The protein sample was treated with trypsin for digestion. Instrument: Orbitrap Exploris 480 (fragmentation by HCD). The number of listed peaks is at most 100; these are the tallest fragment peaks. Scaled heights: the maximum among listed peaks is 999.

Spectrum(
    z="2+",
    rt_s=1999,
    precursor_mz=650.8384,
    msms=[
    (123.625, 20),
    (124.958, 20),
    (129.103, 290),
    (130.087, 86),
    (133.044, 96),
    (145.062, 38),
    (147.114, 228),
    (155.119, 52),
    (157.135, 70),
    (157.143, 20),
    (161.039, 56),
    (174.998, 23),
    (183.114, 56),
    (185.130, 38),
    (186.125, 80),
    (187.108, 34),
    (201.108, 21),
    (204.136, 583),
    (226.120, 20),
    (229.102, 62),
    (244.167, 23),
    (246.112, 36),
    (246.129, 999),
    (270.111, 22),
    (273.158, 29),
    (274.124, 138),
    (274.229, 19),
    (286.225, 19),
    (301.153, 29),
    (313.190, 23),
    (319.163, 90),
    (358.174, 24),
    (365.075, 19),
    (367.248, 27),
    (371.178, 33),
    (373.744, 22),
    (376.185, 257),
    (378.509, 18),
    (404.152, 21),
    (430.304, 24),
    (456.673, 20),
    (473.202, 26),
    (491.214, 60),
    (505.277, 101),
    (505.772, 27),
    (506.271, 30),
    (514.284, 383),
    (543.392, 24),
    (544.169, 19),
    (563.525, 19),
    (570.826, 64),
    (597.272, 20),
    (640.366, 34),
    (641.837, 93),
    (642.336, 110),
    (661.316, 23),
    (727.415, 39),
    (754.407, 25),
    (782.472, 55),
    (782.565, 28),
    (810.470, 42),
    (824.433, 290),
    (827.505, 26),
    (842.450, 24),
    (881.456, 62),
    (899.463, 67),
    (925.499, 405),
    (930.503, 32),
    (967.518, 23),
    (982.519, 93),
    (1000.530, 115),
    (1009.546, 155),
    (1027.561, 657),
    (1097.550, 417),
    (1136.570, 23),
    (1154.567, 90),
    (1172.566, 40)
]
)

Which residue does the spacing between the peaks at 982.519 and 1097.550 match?
The distance between the peaks is 115.031, which fits the residue mass of asparagine (N) with deamidation, 115.027.

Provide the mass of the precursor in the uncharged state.
Take the m/z, subtract 1.00728, multiply what remains by 2, and you get 1299.662 Da.

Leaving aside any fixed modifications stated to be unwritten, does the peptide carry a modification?
Affirmative: carbamidomethylation on C1 and deamidation on N10.

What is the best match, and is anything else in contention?
1. C[Carbamidomethyl]LPIRGIDGN[Deamidated]GK (confidence 99%)

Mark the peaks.
  246.129 a(2)
  1027.561 y(10)
  204.136 y(2)
  1097.550 b(10)
  925.499 b(8)
  514.284 y(10)(2+)
  129.103 y(1)-18
  376.185 y(4)
  147.114 y(1)
  1009.546 y(10)-18
  274.124 b(2)
  642.336 prec-18(2+) 13C
  505.277 y(10)-18(2+)
  133.044 a(1)
  641.837 prec-18(2+)
  982.519 b(9)
  1154.567 b(11)
  319.163 y(3)
  130.087 y(1)-17
  186.125 y(2)-18
  570.826 y(11)(2+)
  491.214 y(5)
  782.472 a(7)
  810.470 b(7)
  187.108 y(2)-17
  640.366 b(5)
  371.178 b(3)
  930.503 y(9)
  506.271 y(10)-17(2+) 13C
  301.153 y(3)-18
  367.248 int(PIR)
  505.772 y(10)-17(2+)
  473.202 y(5)-18
  358.174 y(4)-18
  661.316 y(7)

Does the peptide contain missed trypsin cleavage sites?
1 left uncut: after R5.

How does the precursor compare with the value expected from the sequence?
We calculate m/z 650.8375, so the error is +1.3 ppm.